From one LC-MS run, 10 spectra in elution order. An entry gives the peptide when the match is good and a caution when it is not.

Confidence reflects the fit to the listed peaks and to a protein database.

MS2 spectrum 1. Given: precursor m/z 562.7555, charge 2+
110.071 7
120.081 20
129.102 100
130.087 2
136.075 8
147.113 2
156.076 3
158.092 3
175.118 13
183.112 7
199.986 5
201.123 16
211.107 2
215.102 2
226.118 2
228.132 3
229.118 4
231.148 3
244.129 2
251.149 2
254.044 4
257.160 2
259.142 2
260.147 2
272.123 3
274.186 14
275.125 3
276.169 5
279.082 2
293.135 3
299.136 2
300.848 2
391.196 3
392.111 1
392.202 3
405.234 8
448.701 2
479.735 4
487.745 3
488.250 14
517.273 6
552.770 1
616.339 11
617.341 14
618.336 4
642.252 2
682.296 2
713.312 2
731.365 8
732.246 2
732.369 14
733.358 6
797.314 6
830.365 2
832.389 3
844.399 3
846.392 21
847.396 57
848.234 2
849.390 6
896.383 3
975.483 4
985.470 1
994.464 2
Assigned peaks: immonium H (110.071); y1 (156.076); a2 (201.123); b2-H2O (211.107); b2 (229.118); y2-H2O (275.125); y2 (293.135); y7++ (448.701); y5 (682.296); y6 (797.314); y7-CH4SO (832.389); y7 (896.383)
Candidates:
* EVVDEM[Oxidation]LHH (0.90)
Cleavages seen: 5 of 8
Precursor neutral mass: 1123.496 Da

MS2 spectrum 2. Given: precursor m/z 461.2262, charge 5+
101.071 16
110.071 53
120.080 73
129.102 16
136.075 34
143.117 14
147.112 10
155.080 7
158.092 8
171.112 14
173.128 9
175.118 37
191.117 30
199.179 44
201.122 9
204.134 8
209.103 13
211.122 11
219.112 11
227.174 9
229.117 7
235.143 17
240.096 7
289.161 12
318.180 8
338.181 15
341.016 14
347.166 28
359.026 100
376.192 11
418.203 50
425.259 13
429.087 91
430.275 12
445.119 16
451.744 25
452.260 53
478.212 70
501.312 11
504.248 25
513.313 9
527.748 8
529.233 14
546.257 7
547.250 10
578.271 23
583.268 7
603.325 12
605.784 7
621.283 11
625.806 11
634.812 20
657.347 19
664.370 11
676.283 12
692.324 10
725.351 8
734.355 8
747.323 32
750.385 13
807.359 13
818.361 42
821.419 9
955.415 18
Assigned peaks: immonium Q (101.071); immonium H (110.071); immonium F (120.080); y1-NH3 (158.092); y1 (175.118); a2 (191.117); b2 (219.112); y3 (347.166); b4 (418.203); y5-NH3 (529.233); y5 (546.257)
Candidates:
* AFAQHGLTDNVHHIGSAQAGDR (0.60)
* anything else (0.40)
Precursor neutral mass: 2301.095 Da
Another precursor seems to contribute: LLTVHAAEEENR, 3+, precursor 461.24. Ions: b2 (227.174); y2 (289.161); y5 (676.283); y6 (747.323); y7 (818.361); y8 (955.415)

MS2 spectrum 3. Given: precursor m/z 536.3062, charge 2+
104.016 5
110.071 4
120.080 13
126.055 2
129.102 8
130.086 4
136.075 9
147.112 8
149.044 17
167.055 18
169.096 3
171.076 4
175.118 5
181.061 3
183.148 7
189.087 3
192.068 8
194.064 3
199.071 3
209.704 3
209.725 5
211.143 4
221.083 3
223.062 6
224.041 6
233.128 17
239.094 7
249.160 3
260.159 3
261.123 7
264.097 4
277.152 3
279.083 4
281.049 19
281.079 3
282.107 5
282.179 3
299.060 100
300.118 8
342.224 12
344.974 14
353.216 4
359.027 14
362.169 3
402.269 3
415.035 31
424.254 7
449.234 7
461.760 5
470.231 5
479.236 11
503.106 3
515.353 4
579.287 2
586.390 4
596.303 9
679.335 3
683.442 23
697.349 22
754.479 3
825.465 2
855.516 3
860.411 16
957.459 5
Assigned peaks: y1-H2O (129.102); y1-NH3 (130.086); y1 (147.112); a2 (189.087); b2-H2O (199.071); b3-H2O (300.118); y7++ (342.224); y4 (402.269); y5 (515.353); y6 (586.390); y7 (683.442); y8 (754.479)
Candidates:
* ESTAPALAALK (0.90)
Cleavages seen: 6 of 10
Precursor neutral mass: 1070.598 Da

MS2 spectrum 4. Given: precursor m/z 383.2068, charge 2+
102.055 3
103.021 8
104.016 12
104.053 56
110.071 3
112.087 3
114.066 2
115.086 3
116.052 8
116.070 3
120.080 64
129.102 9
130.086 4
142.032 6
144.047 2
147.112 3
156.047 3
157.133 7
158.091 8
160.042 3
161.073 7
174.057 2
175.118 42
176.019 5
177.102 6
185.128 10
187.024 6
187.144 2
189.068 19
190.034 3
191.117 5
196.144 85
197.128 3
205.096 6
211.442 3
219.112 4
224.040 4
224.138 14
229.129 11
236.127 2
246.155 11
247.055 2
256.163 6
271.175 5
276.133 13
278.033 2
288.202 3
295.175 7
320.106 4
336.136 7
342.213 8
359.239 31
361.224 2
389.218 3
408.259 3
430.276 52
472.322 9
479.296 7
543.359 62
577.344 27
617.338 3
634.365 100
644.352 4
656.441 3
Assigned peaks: immonium M (104.053); immonium R-NH3 (112.087); immonium F (120.080); internal AI-CO (157.133); y1-NH3 (158.091); a2 (161.073); y1 (175.118); internal GF-CO (177.102); internal AI (185.128); b2 (189.068); internal FA-CO (191.117); internal GF (205.096); internal FA (219.112); y2-NH3 (229.129); y2 (246.155); internal AIA (256.163); internal GFA (276.133); b3 (336.136); y3-NH3 (342.213); y3 (359.239); internal GFAI (389.218); y4 (430.276); y5 (577.344); y6-NH3 (617.338); y6 (634.365)
Candidates:
* MGFAIAR (0.99)
Cleavages seen: 6 of 6
Precursor neutral mass: 764.399 Da

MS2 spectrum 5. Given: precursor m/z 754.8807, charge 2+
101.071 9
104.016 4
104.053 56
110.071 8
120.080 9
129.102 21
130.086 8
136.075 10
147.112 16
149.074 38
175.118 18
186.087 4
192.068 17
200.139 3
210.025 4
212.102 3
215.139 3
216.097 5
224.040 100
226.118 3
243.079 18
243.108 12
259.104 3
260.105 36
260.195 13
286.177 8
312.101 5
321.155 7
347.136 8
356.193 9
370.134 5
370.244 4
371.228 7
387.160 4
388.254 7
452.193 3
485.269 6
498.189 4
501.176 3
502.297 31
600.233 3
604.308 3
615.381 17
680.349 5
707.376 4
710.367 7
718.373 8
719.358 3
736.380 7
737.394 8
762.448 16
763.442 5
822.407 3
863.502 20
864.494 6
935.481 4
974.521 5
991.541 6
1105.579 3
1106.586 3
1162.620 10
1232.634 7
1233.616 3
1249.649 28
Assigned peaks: immonium Q (101.071); immonium M (104.053); immonium F (120.080); y1-H2O (129.102); y1-NH3 (130.086); y1 (147.112); internal QS (216.097); b2-NH3 (243.079); internal NQ (243.108); internal SGN (259.104); b2 (260.105); y2 (260.195); b3 (347.136); internal INQ (356.193); y3-H2O (370.244); y3-NH3 (371.228); internal QSGN (387.160); y3 (388.254); y4-NH3 (485.269); b5-NH3 (501.176); y4 (502.297); y5 (615.381); y12-H2O++ (680.349); y6 (762.448); y7 (863.502); y8-NH3 (974.521); y10 (1162.620); y11-NH3 (1232.634); y11 (1249.649)
Candidates:
* MQSGNQTFINQLK (0.99)
Cleavages seen: 9 of 12
Precursor neutral mass: 1507.747 Da

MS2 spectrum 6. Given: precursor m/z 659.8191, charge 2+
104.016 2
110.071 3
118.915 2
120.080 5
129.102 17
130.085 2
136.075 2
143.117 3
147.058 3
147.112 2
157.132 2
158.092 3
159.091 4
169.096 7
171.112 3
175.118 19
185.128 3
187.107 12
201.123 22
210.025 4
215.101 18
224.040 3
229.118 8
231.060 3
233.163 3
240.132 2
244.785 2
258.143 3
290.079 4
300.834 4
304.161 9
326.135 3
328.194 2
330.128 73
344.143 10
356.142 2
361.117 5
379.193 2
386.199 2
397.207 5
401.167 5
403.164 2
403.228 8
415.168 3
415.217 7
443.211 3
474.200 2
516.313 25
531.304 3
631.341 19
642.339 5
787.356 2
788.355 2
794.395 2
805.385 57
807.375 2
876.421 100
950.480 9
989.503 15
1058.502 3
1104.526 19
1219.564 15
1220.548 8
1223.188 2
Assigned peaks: internal IA-CO (157.132); y1-NH3 (158.092); y1 (175.118); internal IA (185.128); a2 (187.107); internal DI-CO (201.123); b2 (215.101); internal DI (229.118); internal DD (231.060); internal C[+71.0371]D (290.079); y2 (304.161); b3 (330.128); internal DDI (344.143); internal AC[+71.0371]D (361.117); y3-NH3 (386.199); internal C[+71.0371]DL (403.164); y3 (403.228); a4 (415.217); b4 (443.211); internal DIAC[+71.0371] (474.200); y4 (516.313); y5 (631.341); y6-NH3 (788.355); y6 (805.385); y7 (876.421); y8 (989.503); y9 (1104.526); y10 (1219.564)
Candidates:
* VDDIAC[+71.0371]DLVER (0.90)
Precursor neutral mass: 1317.624 Da

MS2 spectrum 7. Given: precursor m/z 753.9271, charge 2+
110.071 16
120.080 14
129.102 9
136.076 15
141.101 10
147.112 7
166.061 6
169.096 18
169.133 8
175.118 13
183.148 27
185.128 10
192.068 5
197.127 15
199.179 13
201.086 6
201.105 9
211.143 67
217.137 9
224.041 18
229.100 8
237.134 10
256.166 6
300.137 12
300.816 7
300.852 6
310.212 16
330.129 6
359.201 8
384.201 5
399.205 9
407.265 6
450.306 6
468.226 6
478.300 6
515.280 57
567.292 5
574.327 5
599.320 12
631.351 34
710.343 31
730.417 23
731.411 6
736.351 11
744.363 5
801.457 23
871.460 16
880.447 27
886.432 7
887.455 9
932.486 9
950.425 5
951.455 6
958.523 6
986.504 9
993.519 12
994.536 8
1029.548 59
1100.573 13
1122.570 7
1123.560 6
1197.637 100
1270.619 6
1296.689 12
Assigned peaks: internal PA-CO (141.101); internal PA (169.096); internal PV-CO (169.133); y1 (175.118); a2 (183.148); internal PV (197.127); internal PM-CO (201.105); b2 (211.143); internal PM (229.100); internal APM (300.137); b3 (310.212); internal PMAV (399.205); b4 (407.265); a5 (450.306); internal PAPMA (468.226); b5 (478.300); y10++ (515.280); internal PAPMAV (567.292); y5 (574.327); y12++ (599.320); y6 (631.351); y7 (730.417); y8 (801.457); y9 (932.486); y10 (1029.548); y11 (1100.573); y12 (1197.637); y13 (1296.689)
Candidates:
* LPVPAPMAVGAVQTR (0.99)
Cleavages seen: 10 of 14
Precursor neutral mass: 1505.840 Da
Another precursor seems to contribute: LAAEELGLPTSSYR, 2+, precursor 753.89. Ions: b2 (185.128); b3 (256.166); y6 (710.343); y8 (880.447); y10 (1122.570)

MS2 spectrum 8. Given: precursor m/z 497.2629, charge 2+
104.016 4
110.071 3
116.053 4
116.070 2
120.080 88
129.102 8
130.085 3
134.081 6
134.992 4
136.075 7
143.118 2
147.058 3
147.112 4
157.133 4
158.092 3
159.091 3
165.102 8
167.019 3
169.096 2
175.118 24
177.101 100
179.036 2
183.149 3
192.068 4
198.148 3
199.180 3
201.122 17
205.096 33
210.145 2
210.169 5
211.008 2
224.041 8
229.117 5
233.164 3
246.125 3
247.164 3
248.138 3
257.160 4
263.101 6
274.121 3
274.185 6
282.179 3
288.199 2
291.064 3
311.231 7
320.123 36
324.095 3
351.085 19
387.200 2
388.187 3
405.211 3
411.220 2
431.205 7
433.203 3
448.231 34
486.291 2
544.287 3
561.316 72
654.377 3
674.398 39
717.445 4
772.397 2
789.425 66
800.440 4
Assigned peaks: immonium F (120.080); y1-NH3 (158.092); y1 (175.118); a2 (177.101); internal DI-CO (201.122); b2 (205.096); internal DI (229.117); internal C[+71.0371]V-CO (246.125); y2-NH3 (257.160); internal FD (263.101); internal C[+71.0371]V (274.121); y2 (274.185); b3 (320.123); a4 (405.211); y3-NH3 (431.205); b4 (433.203); y3 (448.231); y4-NH3 (544.287); y4 (561.316); y5 (674.398); y6-NH3 (772.397); y6 (789.425)
Candidates:
* GFDILC[+71.0371]VR (0.90)
Precursor neutral mass: 992.511 Da

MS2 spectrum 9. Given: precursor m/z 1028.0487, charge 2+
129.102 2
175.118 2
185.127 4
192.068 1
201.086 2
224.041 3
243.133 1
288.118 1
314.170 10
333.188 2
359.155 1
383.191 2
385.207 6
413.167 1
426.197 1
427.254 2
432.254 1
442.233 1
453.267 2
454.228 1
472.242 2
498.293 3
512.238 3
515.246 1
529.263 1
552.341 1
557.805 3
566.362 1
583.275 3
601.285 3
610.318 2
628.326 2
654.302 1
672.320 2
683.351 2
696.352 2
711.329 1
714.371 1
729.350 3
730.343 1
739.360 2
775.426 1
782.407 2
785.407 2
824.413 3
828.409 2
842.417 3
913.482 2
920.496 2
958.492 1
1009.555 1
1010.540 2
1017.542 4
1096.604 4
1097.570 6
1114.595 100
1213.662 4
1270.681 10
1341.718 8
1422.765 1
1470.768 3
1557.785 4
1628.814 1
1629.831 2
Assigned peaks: y1 (175.118); b2 (185.127); internal AE (201.086); internal EL (243.133); internal ASE (288.118); b3 (314.170); y3 (333.188); internal ASEA (359.155); internal AELA (385.207); b4 (427.254); y4 (432.254); b5 (498.293); y11++ (557.805); b7-H2O (696.352); b7 (714.371); b8 (785.407); b9-H2O (824.413); b9 (842.417); y9 (920.496); y10 (1017.542); y11-H2O (1096.604); y11-NH3 (1097.570); y11 (1114.595); y12 (1213.662); y13 (1270.681); y14 (1341.718); y15 (1470.768); y16 (1557.785); y17 (1628.814)
Candidates:
* IAELASEAGVPPGAFNVVTGR (0.99)
Cleavages seen: 14 of 20
Precursor neutral mass: 2054.083 Da

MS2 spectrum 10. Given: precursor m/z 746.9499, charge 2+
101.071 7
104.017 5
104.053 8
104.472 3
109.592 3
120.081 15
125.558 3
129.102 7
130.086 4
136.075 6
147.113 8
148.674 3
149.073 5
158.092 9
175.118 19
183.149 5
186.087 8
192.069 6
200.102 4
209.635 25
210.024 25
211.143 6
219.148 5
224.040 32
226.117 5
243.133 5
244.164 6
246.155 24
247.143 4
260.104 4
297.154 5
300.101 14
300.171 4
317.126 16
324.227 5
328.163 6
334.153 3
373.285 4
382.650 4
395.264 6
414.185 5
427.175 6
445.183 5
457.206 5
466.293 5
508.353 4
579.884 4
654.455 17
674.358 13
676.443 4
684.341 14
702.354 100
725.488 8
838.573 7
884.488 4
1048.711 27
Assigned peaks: a1 (101.071); immonium M (104.053); y1-H2O (129.102); y1-NH3 (130.086); y1 (147.113); a2 (158.092); b2 (186.087); b3-NH3 (300.101); b3 (317.126); internal PLL (324.227); y3 (373.285); internal PLLA (395.264); b4-H2O (427.175); b4 (445.183); y6 (654.455); y7 (725.488); y8 (838.573); y10 (1048.711)
Candidates:
* QGMQPLLAPIALLK (0.99)
Cleavages seen: 8 of 13
Precursor neutral mass: 1491.885 Da

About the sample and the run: The protein sample was treated with trypsin for digestion. Measurements were performed with Q Exactive HF as the instrument.